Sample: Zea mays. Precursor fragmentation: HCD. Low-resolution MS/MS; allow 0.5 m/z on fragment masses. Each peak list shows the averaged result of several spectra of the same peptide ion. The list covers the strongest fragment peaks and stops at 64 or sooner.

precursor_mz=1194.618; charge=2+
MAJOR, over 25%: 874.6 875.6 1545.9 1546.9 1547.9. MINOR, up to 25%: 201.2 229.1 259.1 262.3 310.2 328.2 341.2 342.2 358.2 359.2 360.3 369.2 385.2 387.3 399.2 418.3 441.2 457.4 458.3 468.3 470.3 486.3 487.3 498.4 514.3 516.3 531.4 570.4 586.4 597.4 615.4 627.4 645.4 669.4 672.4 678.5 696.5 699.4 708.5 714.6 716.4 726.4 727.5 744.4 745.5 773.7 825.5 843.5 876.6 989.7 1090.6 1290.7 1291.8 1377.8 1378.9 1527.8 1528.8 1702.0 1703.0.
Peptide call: EVVEETGVPASSLTDPVFIGVSR, 99%
Mods: none; Calculated monoisotopic mass: 2387.2220 Da; Matched intensity: 72%; Residues the ladder does not order: E1-V2, P9-A10, S12-L13, P16-V17, G20-V21, S22-R23
Fragment assignments:
201.2: a2
229.1: b2
262.3: y2
310.2: b3-18
328.2: b3
418.3: y4
457.4: b4
514.3: y5-17
531.4: y5
586.4: b5
669.4: b6-18
678.5: y6
716.4: a7
726.4: b7-18
727.5: b7-18+i
744.4: b7
745.5: b7+i
773.7: y15^2
825.5: b8-18
843.5: b8
874.6: y8
875.6: y8+i
989.7: y9
1090.6: y10
1290.7: y12
1291.8: y12+i
1377.8: y13
1378.9: y13+i
1527.8: y15-18
1545.9: y15
1546.9: y15+i
1702.0: y17
1703.0: y17+i